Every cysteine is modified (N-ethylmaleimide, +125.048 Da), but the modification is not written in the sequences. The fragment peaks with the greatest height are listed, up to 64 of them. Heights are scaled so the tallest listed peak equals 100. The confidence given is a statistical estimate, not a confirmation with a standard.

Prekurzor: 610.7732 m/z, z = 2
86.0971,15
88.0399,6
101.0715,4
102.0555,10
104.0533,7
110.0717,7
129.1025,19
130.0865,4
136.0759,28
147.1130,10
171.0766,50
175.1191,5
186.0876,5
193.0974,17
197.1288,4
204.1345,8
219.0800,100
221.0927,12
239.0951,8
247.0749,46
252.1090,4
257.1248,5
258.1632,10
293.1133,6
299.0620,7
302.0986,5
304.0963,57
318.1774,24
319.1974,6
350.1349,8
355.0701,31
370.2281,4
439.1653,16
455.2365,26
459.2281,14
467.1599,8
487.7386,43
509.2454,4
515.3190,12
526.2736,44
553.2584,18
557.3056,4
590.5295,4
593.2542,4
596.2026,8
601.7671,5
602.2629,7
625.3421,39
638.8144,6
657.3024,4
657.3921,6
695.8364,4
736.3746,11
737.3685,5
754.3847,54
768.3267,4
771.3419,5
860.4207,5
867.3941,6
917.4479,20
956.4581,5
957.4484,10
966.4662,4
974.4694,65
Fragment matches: 147.1130 y1, 204.1345 y2, 318.1774 y3, 455.2365 y4, 526.2736 y5, 625.3421 y6, 754.3847 y7, 917.4479 y8, 459.2281 y8²⁺, 974.4694 y9, 487.7386 y9²⁺, 553.2584 y10²⁺, 247.0749 b2, 304.0963 b3, 467.1599 b4, 596.2026 b5, 129.1025 y1-H2O, 130.0865 y1-NH3, 509.2454 y5-NH3, 736.3746 y7-H2O, 956.4581 y9-H2O, 957.4484 y9-NH3, 88.0399 a1, 219.0800 a2, 439.1653 a4, 601.7671 prec-H2O²⁺, 602.2629 prec-NH3²⁺, 193.0974 internal GY-CO, 221.0927 internal GY, 252.1090 internal HN, 293.1133 internal YE, 350.1349 internal GYE, 102.0555 imm E, 104.0533 imm M, 110.0717 imm H, 136.0759 imm Y
Best match: DMGYEVAHNGK
Certainty: 0.99
Mods: none
Molecular formula: C51H77N15O18S
Bond coverage: 10 of 10
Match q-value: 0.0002
Order not shown by the fragments: none

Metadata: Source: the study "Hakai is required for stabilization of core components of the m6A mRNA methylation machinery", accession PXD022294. Source species: Drosophila melanogaster. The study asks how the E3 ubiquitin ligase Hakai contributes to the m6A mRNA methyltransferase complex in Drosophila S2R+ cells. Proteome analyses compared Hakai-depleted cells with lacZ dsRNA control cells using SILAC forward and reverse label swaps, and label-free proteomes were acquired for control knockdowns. Experimental condition: strain: S2R+; material: cells; silac mix: Hakai knockdown (heavy) vs lacZ control knockdown (light), forward. Cleavage enzyme: trypsin. The mass spectrometer used was Q Exactive Plus, with HCD as the fragmentation method.